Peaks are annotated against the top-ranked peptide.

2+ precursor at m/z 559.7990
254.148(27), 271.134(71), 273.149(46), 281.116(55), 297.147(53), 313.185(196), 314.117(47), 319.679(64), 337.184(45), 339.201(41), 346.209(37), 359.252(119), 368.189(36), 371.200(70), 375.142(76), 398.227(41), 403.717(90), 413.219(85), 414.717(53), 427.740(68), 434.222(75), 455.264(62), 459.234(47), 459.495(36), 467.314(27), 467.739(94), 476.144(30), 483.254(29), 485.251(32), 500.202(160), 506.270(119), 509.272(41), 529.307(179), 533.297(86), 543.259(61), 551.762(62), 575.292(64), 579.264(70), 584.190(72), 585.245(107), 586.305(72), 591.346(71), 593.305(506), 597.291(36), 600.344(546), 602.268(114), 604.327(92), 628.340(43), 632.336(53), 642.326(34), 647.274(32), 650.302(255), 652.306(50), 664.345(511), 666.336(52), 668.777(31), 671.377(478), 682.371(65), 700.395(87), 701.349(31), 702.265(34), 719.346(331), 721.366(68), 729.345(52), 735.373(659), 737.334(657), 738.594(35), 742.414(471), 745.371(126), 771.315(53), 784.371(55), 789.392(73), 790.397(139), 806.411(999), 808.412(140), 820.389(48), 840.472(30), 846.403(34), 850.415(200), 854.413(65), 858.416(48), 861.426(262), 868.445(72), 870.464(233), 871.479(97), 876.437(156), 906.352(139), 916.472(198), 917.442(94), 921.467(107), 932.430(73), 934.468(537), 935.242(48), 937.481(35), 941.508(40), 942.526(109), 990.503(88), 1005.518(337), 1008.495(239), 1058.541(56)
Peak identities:
b3+ 313.185
y7++ 368.189
y8++ 403.717
b5+ 455.264
y9-NH3++ 459.234
y9++ 467.739
y4+ 506.270
b6-NH3+ 509.272
y5-CH4SO+ 529.307
y5-H2O+ 575.292
y5+ 593.305
y6-CH4SO+ 600.344
y6+ 664.345
y7-CH4SO+ 671.377
y7+ 735.373
y8-CH4SO+ 742.414
y8-NH3+ 789.392
y8+ 806.411
y9-H2O+ 916.472
y9-NH3+ 917.442
y9+ 934.468
y10-CH4SO+ 941.508
y10+ 1005.518
Sequence: IAQAAASM(ox)LAR
Confidence in the match: confident, 99%
Alternatives: none
Precursor error: -7.1 ppm | Matched intensity: 48% | Bond coverage: 7 of 10 | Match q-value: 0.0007 | Order not shown by the fragments: M8-R11

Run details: Protein cleavage by trypsin. The spectra were recorded on timsTOF Pro.